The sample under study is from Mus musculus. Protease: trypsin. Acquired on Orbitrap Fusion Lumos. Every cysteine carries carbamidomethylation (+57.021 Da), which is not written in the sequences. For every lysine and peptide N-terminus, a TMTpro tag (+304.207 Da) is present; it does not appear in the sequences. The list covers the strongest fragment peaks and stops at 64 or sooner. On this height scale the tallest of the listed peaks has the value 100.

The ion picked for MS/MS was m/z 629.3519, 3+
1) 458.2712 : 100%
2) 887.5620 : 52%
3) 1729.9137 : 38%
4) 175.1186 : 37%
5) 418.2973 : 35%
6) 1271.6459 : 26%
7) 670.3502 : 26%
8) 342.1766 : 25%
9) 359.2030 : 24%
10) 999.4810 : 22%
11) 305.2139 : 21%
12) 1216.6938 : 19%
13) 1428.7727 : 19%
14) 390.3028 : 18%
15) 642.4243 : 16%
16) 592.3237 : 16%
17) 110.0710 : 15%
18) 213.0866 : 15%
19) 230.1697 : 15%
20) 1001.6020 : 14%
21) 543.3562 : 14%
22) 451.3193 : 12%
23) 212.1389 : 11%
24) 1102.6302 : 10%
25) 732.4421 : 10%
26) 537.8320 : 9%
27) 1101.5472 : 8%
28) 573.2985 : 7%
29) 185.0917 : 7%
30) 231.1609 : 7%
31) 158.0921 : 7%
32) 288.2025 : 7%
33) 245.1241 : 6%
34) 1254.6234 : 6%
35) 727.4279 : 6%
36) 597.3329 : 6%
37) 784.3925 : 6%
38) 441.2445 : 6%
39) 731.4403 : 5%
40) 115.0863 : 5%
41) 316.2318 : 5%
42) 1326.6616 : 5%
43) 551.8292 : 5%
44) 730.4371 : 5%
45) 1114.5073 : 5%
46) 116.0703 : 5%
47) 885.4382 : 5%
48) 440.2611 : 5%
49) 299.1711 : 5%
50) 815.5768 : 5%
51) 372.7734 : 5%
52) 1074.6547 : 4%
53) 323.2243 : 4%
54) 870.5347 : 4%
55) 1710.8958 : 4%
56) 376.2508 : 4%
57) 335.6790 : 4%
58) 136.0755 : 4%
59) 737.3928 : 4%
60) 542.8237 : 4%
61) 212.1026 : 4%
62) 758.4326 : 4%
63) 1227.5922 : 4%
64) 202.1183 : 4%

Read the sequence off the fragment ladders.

The precursor ion at m/z 629.3519 carries charge 3+, so its neutral mass is 1885.034 Da.

y ions: C-terminus first, starting mass water plus a proton (19.018):
y1 175.1186: +156.1008 = R
y3 359.2030: +184.0844 = a mass that would fit P + S
y4 458.2712: +99.0682 = V
y5 573.2985: +115.0273 = D
y6 670.3502: +97.0517 = P
y7 784.3925: +114.0423 = N
y8 885.4382: +101.0457 = T
y9 999.4810: +114.0428 = N
y10 1114.5073: +115.0263 = D
y11 1227.5922: +113.0849 = L/I
y12 1326.6616: +99.0694 = V
Subtract the last y ion from the whole peptide (MH+): 559.38 = a mass that would fit R + V, after taking off the terminal +304.21

From the N-terminus, the b series, with one proton (1.007) as its origin:
b? 887.5620: +886.5547 = a gap, not read here
b? 1001.6020: +114.0400 = N
b? 1216.6938: +215.0918 = a mass that would fit N + T, or Q + S
b? 1428.7727: +212.0789 = a mass that would fit D + P

Sequence with mass gaps: <559.38>VLDNTNPDV<184.0844>R. L is written for L/I.

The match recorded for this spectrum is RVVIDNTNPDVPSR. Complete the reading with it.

(tmtpro)-RV weighs 559.377, for the gap of 559.38.
PS weighs 184.085, for the gap of 184.0844.
Its calculated mass is 1885.034 Da, and the precursor gives 1885.034.

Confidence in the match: 0.99
Peak assignments: {"y4": 458.2712, "b5": 887.5620, "y1": 175.1186, "y6": 670.3502, "y3-NH3": 342.1766, "y3": 359.2030, "y9": 999.4810, "whole tag": 305.2139, "b8": 1216.6938, "b10": 1428.7727, "b3-NH3": 642.4243, "internal PD": 213.0866, "b6": 1001.6020, "b2-NH3": 543.3562, "y5": 573.2985, "internal PS": 185.0917, "b1++": 231.1609, "y1-NH3": 158.0921, "y2-NH3": 245.1241, "y7": 784.3925, "y4-NH3": 441.2445, "y12": 1326.6616, "b7++": 551.8292, "y10": 1114.5073, "y8": 885.4382, "y4-H2O": 440.2611, "b5-NH3": 870.5347, "y6++": 335.6790, "b7-H2O++": 542.8237, "internal NP": 212.1026, "y11": 1227.5922}